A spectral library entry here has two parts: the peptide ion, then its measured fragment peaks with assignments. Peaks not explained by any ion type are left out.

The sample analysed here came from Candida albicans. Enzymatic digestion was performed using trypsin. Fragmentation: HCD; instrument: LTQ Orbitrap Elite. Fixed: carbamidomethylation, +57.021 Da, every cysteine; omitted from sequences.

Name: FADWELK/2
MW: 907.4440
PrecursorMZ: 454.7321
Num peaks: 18
102.056 2 imm E
120.082 100 imm F
129.103 9 y1-H2O
130.087 5 y1-NH3
147.114 8 y1
159.092 7 imm W
191.119 13 a2
219.114 3 b2
260.198 10 y2
316.131 3 b3-H2O
371.232 3 y3-H2O
373.151 3 int ADW
389.242 2 y3
431.158 5 int DWE
502.196 3 int ADWE
575.326 4 y4
690.350 5 y5
761.386 7 y6
Certainty: confident

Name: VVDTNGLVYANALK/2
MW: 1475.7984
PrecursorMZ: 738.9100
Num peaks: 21
129.103 40 y1-H2O
130.087 23 y1-NH3
136.077 89 imm Y
147.114 38 y1
171.150 100 a2
199.145 38 b2
260.199 16 y2
285.159 8 int NGL
314.173 14 b3
331.235 8 y3
388.148 8 int DTNG
420.189 8 int YANA
445.279 15 y4
516.317 17 y5
679.383 35 y6
778.450 29 y7
891.532 8 y8
948.560 19 y9
1062.601 13 y10
1163.648 8 y11
1278.678 19 y12
Certainty: confident

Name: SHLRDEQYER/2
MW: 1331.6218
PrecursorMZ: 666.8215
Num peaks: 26
110.072 28 imm H
112.088 9 imm R-NH3
136.077 23 imm Y
158.093 12 y1-NH3
175.120 96 y1
197.105 23 a2
207.090 9 b2-H2O
225.100 100 b2
338.184 20 b3
433.714 15 b7 2+
494.288 9 b4
515.243 7 b8 2+
595.286 13 y4
609.316 20 b5
614.794 13 y9-NH3 2+
657.811 13 parent-H2O 2+
658.313 59 parent-NH3 2+
724.332 29 y5
738.355 19 b6
839.358 21 y6
866.412 17 b7
978.424 14 y7-NH3
1029.480 11 b8
1091.522 32 y8-NH3
1130.525 20 a9
1158.532 24 b9
Certainty: confident

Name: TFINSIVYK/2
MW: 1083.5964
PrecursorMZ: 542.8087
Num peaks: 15
120.082 27 imm F
129.103 12 y1-H2O
130.087 8 y1-NH3
136.077 100 imm Y
147.114 14 y1
221.130 72 a2
249.125 17 b2
297.156 8 int INS-H2O
310.178 14 y2
315.168 14 int INS
409.247 7 y3
414.240 5 int NSIV
609.366 5 y5
723.408 11 y6
836.493 14 y7
Certainty: confident

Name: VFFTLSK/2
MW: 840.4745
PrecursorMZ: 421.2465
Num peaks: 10
120.082 100 imm F
129.103 11 y1-H2O
130.087 6 y1-NH3
147.114 11 y1
219.151 7 a2
234.146 6 y2
347.232 2 y3
448.280 2 y4
595.350 4 y5
742.419 2 y6
Certainty: confident